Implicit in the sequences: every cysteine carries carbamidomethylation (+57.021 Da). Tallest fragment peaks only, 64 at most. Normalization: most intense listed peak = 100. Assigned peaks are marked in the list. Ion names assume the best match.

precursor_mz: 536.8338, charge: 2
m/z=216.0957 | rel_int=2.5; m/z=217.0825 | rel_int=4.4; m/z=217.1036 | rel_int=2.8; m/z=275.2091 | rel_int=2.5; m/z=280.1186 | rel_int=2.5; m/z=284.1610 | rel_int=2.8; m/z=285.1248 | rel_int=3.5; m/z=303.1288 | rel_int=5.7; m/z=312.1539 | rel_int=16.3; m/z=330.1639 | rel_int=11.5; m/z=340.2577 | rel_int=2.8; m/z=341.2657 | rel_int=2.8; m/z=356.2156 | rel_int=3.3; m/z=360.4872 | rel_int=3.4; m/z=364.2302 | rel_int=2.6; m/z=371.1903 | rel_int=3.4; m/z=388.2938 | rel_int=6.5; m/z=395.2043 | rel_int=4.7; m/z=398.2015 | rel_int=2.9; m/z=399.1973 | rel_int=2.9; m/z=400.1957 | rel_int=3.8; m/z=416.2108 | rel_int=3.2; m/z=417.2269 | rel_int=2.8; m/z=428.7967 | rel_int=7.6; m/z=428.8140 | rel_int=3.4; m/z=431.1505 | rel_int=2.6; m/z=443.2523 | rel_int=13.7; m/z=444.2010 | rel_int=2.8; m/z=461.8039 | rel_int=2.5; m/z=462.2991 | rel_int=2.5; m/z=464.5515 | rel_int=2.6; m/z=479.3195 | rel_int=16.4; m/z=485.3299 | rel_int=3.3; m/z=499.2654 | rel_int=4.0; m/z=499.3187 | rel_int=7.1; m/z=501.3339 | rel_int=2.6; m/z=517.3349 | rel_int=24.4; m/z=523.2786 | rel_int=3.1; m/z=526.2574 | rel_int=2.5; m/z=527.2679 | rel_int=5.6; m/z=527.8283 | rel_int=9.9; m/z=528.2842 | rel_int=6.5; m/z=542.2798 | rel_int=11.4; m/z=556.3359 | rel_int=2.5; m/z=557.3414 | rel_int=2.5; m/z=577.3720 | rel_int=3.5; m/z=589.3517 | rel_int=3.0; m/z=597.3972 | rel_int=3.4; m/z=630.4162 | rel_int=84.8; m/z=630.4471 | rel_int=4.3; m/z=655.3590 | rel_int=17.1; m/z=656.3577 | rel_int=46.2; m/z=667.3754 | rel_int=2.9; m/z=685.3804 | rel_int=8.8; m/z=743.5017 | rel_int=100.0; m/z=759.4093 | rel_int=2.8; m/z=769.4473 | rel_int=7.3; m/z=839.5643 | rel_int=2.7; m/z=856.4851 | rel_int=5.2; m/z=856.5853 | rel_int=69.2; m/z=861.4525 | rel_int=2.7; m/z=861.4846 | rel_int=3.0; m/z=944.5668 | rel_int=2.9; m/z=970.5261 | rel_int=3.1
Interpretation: no reliable match

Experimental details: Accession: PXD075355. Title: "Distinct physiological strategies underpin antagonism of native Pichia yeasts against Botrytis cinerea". The study's record names Pichia kudriavzevii and Pichia kluyveri. The study examines the physiological strategies by which native Pichia yeasts antagonise the grey mould fungus Botrytis cinerea. Proteomes of Pichia kluyveri and Pichia kudriavzevii grown in mono-culture were profiled by label-free proteomics; only one run per species is deposited here. Sample conditions: material: cells from culture; treatment: mono-culture. Enzyme: trypsin. MS used: timsTOF Pro.